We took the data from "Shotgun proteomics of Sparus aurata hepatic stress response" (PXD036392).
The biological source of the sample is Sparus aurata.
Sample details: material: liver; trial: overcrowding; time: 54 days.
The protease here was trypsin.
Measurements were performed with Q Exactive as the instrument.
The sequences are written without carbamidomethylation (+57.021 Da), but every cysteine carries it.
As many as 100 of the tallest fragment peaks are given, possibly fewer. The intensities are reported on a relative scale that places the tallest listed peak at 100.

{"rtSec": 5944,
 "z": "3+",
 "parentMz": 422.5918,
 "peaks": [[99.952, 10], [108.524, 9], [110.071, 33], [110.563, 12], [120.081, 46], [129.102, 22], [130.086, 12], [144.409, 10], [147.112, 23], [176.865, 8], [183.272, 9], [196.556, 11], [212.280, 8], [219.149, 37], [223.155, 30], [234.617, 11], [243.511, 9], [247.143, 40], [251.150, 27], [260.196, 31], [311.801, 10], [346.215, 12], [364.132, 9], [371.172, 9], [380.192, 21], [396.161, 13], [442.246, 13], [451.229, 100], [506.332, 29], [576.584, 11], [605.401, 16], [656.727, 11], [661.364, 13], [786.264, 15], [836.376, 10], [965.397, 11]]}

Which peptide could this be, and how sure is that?
HIEAPLVFVIK
Match confidence: near certain

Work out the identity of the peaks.
b4: 451.229
F immonium: 120.081
int. VF: 247.143
int. VF-CO: 219.149
H immonium: 110.071
y2: 260.196
a2: 223.155
y4: 506.332
b2: 251.150
y1: 147.112
y1-H2O: 129.102
b3: 380.192
y5: 605.401
b6: 661.364
y1-NH3: 130.086
int. VFV: 346.215

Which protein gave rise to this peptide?
Thiol methyltransferase 1A (TMT1A, A0A671XVH7), residues 223 to 233.